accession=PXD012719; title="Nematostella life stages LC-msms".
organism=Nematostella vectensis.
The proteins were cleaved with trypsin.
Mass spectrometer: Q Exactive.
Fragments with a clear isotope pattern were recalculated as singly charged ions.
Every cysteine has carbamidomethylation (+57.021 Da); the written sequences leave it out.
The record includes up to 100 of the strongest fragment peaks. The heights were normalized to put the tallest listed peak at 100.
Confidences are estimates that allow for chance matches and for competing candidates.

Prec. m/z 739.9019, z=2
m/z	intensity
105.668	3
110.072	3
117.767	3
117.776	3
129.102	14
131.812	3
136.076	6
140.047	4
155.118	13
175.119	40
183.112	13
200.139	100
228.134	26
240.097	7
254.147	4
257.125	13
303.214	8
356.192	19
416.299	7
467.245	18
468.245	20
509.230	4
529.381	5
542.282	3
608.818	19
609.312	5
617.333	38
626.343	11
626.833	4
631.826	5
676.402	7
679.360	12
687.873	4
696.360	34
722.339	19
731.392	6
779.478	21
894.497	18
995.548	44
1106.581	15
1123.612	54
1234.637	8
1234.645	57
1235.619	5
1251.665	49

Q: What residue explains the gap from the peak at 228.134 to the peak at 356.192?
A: Observed difference: 128.058. Matching residue: glutamine (Q). Residue mass: 128.059.

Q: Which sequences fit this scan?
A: NIQQTDSYLLKR
Chance of being right: 0.99

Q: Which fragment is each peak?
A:
175.119 y1
303.214 y2
416.299 y3
529.381 y4
779.478 y6
894.497 y7
995.548 y8
1123.612 y9
1251.665 y10
626.343 y10++
228.134 b2
356.192 b3
1106.581 y9-NH3
1234.645 y10-NH3
617.333 y10-H2O++
200.139 a2
731.392 parent-NH3++
257.125 int(QQ)
136.076 imm. Y